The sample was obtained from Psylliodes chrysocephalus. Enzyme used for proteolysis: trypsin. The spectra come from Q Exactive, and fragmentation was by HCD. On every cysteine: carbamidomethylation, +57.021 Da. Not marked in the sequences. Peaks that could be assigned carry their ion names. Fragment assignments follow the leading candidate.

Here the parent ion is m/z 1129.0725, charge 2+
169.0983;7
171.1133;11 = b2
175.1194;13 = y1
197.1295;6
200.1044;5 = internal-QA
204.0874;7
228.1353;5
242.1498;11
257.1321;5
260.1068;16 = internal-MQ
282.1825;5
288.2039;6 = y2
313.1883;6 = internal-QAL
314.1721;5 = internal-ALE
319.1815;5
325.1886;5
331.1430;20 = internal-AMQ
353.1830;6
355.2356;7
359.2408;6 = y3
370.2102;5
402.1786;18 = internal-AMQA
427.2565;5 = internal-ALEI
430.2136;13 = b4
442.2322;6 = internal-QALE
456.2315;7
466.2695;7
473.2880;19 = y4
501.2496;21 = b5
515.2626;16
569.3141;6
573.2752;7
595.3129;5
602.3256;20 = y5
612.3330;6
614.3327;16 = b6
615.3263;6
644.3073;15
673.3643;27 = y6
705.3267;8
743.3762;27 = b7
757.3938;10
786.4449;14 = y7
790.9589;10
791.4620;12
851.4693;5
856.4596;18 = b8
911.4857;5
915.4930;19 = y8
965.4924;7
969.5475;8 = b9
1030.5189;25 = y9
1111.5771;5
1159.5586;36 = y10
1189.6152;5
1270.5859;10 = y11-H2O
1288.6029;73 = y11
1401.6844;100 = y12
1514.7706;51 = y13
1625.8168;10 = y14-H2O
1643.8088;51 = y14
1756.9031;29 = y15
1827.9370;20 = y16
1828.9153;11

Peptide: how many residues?
20 amino acid residues.

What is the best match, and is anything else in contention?
1. VAMQALEILEEDELAENALR | 99%

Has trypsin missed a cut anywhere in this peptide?
Missed cleavages: none.

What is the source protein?
Ornithine aminotransferase (PSYICH_LOCUS10401, A0A9P0CVX1), residues 136 to 155.